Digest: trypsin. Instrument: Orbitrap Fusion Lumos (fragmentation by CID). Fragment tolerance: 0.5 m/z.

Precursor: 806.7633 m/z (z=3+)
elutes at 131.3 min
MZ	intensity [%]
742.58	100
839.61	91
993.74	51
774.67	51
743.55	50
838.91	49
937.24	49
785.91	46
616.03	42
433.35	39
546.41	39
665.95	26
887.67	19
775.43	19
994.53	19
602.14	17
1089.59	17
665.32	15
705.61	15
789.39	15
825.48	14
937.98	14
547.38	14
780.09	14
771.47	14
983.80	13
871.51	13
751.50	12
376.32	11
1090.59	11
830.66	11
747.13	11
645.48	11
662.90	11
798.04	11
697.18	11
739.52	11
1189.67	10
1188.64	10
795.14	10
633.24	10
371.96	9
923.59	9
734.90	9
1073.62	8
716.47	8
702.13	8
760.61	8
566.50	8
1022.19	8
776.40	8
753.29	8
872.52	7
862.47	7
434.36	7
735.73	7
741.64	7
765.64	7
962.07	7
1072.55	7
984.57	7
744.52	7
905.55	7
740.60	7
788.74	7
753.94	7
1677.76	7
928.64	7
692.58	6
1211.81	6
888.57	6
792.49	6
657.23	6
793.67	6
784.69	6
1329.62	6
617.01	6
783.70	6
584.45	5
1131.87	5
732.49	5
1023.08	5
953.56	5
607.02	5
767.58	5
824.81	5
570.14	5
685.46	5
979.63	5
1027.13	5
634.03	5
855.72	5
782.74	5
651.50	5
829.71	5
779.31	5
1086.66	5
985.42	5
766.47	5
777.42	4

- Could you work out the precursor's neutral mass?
  By the relation M = (m/z − 1.00728) × 3, M is 2417.268 Da.

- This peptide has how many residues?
  It has 17 residues.

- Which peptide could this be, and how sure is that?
  (tmt)-DVTHSTM(ox)NVVW(diox)EPVLGK(tmt)
P(correct): 0.90

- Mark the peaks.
  - 371.96: y5++
- 376.32: y1+
- 433.35: y2+
- 434.36: y2+ isotope
- 546.41: y3+
- 547.38: y3+ isotope
- 566.50: b8++
- 616.03: b9++
- 645.48: y4+
- 665.32: b10++
- 742.58: y5+
- 743.55: y5+ isotope
- 751.50: b5-H2O+
- 774.67: b11++
- 825.48: y12++
- 838.91: b12++
- 871.51: y6+
- 872.52: y6+ isotope
- 887.67: b13++
- 937.24: b14++
- 937.98: y14++
- 993.74: b15++
- 1022.19: b16++
- 1089.59: y7+
- 1090.59: y7+ isotope
- 1188.64: y8+
- 1329.62: b10+

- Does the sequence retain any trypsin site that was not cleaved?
  No site was missed.

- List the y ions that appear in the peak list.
  y1, y2, y3, y4, y5, y6, y7, y8, y12 and y14.

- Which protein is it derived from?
  Collagen alpha-1(XII) chain (Col12a1, Q60847), residues 1576 to 1592.

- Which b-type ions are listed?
  b8, b9, b10, b11, b12, b13, b14, b15 and b16.